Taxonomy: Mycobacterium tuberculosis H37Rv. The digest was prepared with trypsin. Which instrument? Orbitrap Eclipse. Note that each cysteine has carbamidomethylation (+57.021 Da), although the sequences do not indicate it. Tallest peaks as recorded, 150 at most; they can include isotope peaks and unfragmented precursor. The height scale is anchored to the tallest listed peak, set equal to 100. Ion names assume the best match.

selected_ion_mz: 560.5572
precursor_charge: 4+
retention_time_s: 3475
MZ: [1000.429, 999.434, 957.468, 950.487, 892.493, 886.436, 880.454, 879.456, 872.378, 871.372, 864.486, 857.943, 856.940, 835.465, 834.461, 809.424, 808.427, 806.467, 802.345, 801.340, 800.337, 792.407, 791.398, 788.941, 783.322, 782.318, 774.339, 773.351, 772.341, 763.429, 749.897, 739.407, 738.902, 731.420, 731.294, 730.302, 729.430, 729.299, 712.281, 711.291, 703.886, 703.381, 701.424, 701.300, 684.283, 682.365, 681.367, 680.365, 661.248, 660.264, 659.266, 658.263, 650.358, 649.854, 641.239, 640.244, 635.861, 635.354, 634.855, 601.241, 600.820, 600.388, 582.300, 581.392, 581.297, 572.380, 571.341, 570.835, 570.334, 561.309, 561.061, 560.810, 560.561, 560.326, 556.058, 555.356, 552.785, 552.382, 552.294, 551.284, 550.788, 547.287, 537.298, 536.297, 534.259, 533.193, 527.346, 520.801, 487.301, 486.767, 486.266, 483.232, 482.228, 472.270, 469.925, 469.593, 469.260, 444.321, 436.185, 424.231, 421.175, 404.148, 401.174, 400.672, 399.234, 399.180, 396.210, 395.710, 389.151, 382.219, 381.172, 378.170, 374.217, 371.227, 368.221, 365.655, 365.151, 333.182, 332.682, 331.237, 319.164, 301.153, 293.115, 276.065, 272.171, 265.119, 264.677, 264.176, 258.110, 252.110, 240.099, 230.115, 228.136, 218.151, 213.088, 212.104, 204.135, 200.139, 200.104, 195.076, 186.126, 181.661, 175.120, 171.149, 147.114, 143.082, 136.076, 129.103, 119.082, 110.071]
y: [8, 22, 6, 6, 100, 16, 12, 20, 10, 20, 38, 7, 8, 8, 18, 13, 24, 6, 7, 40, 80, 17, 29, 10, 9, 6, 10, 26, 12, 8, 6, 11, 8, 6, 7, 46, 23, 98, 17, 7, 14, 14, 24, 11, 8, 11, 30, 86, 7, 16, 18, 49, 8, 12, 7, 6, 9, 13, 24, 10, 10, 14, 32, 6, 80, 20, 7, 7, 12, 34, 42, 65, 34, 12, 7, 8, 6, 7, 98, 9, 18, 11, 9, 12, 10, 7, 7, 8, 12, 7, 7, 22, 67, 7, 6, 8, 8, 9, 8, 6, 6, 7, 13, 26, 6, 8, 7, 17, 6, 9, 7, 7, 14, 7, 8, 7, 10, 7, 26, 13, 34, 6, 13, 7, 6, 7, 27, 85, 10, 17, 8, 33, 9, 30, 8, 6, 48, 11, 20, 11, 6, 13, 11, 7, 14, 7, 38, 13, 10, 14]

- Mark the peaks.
  110.071 = imm. H; 175.120 = y1; 264.176 = y4^2; 264.677 = y4^2 M+1; 272.171 = y2; 332.682 = b5^2; 333.182 = b5^2 M+1; 371.227 = y6^2; 382.219 = b6^2; 399.234 = b3; 469.260 = y12^3; 469.593 = y12^3 M+1; 469.925 = y12^3 M+2; 486.266 = b8^2; 486.767 = b8^2 M+1; 520.801 = y9^2; 527.346 = y4; 536.297 = b4; 537.298 = b4 M+1; 550.788 = b9^2; 551.284 = b9^2 M+1; 556.058 = p-H2O^4; 560.561 = p^4; 560.810 = p^4 M+1; 561.061 = p^4 M+2; 561.309 = p^4 M+3; 570.334 = y10^2; 570.835 = y10^2 M+1; 571.341 = y10^2 M+2; 634.855 = y11^2; 635.354 = y11^2 M+1; 635.861 = y11^2 M+2; 649.854 = b11^2; 650.358 = b11^2 M+1; 703.381 = y12^2; 703.886 = y12^2 M+1; 738.902 = y13^2; 739.407 = y13^2 M+1; 749.897 = b13^2; 763.429 = b6; 806.467 = a7; 834.461 = b7; 835.465 = b7 M+1; 856.940 = b15^2

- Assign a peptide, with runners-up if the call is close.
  {"RIEHQVAHEVVAEVDVRPR": "very high"}
Apparently also in the isolation window: HNFSDGAAAQVVYDGK/3 at m/z 560.27, with 147.114 = y1; 204.135 = y2; 252.110 = b2; 319.164 = y3; 399.180 = b3; 482.228 = y4; 581.297 = y5; 601.241 = b5; 658.263 = b6; 680.365 = y6; 729.299 = b7; 800.337 = b8; 808.427 = y7; 871.372 = b9; 999.434 = b10